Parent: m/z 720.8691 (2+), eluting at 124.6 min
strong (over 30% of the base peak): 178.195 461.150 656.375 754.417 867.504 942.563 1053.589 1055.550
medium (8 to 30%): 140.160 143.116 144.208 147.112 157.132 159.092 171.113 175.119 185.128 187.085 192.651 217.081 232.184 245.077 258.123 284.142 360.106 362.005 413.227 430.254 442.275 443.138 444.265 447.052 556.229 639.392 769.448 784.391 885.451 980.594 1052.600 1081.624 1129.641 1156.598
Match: DEDTIIDIITHR, almost certain, 99%
Formula: C61H101N17O23; Monoisotopic mass: 1439.7256 Da; Precursor error: -1.4 ppm; Intensity explained: 43%; Bond coverage: 8 of 11; Protein's organism: Homo sapiens; Residues whose order the peaks leave open: D1-E2, T10-H11
Ions assigned: y1 (175.119), a2 (217.081), b2 (245.077), b3 (360.106), y3 (413.227), b4-H2O (443.138), b4 (461.150), b5-H2O (556.229), y5 (639.392), y6 (754.417), y7 (867.504), y8 (980.594), y9 (1081.624)

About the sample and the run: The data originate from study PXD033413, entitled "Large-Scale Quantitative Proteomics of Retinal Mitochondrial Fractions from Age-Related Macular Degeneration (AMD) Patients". Taxonomy: Homo sapiens. Experimental condition: material: retinal pigment epithelium, organelle-enriched fraction; clinical group: no AMD (Minnesota Grading System stage 1). Proteins were subjected to digestion with trypsin. Instrument: Orbitrap Fusion Lumos.